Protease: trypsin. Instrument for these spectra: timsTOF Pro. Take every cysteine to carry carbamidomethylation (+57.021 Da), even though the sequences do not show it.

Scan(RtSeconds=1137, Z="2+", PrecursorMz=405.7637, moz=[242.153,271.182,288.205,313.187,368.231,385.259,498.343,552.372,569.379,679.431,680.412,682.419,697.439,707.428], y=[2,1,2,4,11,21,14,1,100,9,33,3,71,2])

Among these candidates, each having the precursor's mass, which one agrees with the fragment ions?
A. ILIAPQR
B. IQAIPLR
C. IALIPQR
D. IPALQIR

Choice B (IQAIPLR).

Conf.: 99%
Fragment matches:
b2 242.153
y2-NH3 271.182
y2 288.205
b3 313.187
y3-NH3 368.231
y3 385.259
y4 498.343
y5 569.379
y6-NH3 680.412
y6 697.439